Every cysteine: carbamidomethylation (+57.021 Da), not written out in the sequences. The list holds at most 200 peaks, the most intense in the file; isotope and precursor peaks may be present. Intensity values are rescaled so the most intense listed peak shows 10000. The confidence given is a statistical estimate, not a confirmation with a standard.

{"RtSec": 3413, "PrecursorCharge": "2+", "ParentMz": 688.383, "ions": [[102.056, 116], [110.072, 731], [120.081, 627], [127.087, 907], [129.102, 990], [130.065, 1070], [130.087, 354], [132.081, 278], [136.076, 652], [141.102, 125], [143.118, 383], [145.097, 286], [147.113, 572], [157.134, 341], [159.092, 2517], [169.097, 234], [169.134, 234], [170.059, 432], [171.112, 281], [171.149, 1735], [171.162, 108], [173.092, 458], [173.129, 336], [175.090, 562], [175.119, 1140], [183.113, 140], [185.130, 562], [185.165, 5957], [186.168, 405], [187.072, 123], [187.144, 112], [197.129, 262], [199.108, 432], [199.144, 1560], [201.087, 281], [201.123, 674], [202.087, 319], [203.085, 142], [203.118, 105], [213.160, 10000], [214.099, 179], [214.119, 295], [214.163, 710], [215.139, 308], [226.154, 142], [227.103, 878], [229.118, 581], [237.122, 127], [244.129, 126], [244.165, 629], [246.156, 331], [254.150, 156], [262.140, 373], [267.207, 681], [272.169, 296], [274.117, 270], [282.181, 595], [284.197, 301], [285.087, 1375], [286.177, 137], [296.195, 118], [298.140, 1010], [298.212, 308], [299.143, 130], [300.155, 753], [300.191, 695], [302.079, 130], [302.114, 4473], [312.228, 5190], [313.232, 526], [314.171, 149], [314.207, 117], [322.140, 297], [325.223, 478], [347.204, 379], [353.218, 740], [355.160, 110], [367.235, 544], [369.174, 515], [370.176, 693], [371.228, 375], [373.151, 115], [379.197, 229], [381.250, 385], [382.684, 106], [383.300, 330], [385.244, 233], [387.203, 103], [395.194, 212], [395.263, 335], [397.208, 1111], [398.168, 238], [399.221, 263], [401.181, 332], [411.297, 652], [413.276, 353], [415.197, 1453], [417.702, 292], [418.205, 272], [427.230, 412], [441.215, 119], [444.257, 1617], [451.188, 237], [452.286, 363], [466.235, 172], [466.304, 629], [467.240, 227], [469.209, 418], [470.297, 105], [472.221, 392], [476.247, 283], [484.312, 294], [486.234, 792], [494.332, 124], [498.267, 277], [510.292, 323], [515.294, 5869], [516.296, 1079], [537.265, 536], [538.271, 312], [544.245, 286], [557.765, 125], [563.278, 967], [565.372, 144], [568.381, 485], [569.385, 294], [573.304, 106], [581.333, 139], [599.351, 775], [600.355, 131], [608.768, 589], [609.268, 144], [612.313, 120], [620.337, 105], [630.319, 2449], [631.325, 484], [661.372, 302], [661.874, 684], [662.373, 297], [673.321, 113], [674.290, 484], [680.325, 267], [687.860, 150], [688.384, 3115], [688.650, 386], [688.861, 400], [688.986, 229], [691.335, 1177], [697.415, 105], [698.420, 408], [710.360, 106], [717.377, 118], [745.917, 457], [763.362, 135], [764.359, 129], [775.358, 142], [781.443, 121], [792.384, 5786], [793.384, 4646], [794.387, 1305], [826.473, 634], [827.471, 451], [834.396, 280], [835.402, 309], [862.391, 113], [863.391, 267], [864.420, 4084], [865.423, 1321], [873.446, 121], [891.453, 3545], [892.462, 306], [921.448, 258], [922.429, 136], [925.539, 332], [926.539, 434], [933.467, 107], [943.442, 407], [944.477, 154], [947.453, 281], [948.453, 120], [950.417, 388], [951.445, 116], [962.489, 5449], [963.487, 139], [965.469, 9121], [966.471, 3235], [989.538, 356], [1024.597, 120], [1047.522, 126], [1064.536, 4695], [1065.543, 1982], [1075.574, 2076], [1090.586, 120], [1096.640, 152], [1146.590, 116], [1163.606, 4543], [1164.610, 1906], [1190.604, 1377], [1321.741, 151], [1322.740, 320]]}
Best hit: IVVVTAYDAPTAR [99%]
PTMs: none
Calculated monoisotopic mass: 1374.7507 Da
Matched intensity: 50%
Ions assigned: immonium Y at 136.076, internal-AP-CO at 141.102, internal-TA-CO at 145.097, internal-AP at 169.097, internal-PT-CO at 171.112, internal-VV-CO at 171.149, internal-TA at 173.092, internal-VT-CO at 173.129, y1 at 175.119, internal-VT-H2O at 183.113, a2 at 185.165, a2 M+1 at 186.168, internal-DA at 187.072, internal-PT at 199.108, internal-VV at 199.144, internal-VT at 201.123, b2 at 213.160, b2 M+1 at 214.163, y2 at 246.156, internal-VVT-H2O at 282.181, internal-VVV at 298.212, internal-VVT at 300.191, b3 at 312.228, b3 M+1 at 313.232, y3 at 347.204, internal-VVTA at 371.228, a4 at 383.300, b4 at 411.297, y4-NH3 at 427.230, y4 at 444.257, b5-H2O at 494.332, y5-NH3 at 498.267, y5 at 515.294, y5 M+1 at 516.296, b6-H2O at 565.372, y11-H2O++ at 573.304, y6-H2O at 612.313, y6 at 630.319, y6 M+1 at 631.325, p++ at 688.384, y8 at 864.420, y8 M+1 at 865.423, y9-H2O at 947.453, y9-H2O M+1 at 948.453, y9 at 965.469, y9 M+1 at 966.471, y10 at 1064.536, y10 M+1 at 1065.543, y11 at 1163.606, y11 M+1 at 1164.610
Probable second peptide in the scan: WDIAVTQSETAR [z=2] - b2 at 302.114, b3 at 415.197, y4 at 476.247, b4 at 486.234, y5 at 563.278, y6 at 691.335, y7 at 792.384, y8 at 891.453, y9 at 962.489, y10 at 1075.574, y11 at 1190.604

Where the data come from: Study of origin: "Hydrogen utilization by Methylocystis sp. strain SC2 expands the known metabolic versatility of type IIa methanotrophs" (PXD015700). Species of origin: Methylocystis hydrogenophila. Experimental condition: strain: SC2; material: cells. Protease for the digest: trypsin. The experiment used Q Exactive as its mass spectrometer.